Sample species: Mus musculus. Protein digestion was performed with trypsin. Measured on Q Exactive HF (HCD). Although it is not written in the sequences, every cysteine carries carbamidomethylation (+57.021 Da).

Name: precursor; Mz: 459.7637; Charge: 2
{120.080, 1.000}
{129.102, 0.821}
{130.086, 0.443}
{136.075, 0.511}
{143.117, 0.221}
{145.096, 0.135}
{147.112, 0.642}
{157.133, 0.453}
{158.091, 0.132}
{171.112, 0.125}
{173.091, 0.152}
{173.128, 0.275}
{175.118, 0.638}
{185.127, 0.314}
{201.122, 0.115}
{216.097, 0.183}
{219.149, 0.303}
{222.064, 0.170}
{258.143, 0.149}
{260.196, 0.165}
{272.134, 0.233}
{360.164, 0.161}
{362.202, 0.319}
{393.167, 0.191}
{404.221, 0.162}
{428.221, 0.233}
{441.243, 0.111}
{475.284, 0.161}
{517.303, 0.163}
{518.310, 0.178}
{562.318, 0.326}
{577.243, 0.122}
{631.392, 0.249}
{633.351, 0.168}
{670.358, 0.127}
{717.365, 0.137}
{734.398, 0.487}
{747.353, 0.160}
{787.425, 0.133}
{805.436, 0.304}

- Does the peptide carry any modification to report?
  No, there is none to report.

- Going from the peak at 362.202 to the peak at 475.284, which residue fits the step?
  Gap: 113.082 | Match: leucine or isoleucine (L/I) | Residue mass: 113.084

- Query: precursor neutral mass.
  Multiplying (m/z − 1.00728) by 2 gives a neutral mass of 917.513 Da.

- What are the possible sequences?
  IATASIGGTK, very high, 99%

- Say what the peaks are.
  147.112 = y1; 362.202 = y4; 475.284 = y5; 562.318 = y6; 633.351 = y7; 734.398 = y8; 805.436 = y9; 185.127 = b2; 129.102 = y1-H2O; 130.086 = y1-NH3; 787.425 = y9-H2O; 157.133 = a2; 216.097 = int(GGT); 258.143 = int(SIG)

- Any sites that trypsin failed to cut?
  Zero missed sites.

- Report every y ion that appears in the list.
  y1, y4, y5, y6, y7, y8 and y9.

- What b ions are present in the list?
  b2.

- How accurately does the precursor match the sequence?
  With a calculated m/z of 459.7664, the error comes to -5.8 ppm.